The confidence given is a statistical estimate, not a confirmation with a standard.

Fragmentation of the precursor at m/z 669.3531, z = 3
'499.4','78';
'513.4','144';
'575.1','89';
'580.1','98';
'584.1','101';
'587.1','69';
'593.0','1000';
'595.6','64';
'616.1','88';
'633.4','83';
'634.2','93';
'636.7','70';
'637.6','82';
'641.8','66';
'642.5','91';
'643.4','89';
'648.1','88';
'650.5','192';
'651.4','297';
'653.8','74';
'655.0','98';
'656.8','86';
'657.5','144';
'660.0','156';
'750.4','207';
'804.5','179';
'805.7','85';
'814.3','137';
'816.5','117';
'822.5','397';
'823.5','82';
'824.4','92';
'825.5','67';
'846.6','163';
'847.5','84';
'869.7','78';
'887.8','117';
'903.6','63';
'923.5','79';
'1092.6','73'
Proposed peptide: LHPEPFTPPSSPQVGFLR 60%; else none of these 40%
Labelled peaks:
ion	m/z
y7	816.5
y8	903.6
y11^2	593.0
b7	822.5
b7+i	823.5

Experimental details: The sample was sourced from Homo sapiens. Recorded for this sample: strain: HEK293T; material: cells; treatment: bait: MALAT1-targeting guide RNA; method: CARPID proximity labelling, LC-MS/MS. Proteins were subjected to digestion with trypsin. MS2 resolution: low (0.5 m/z tolerance).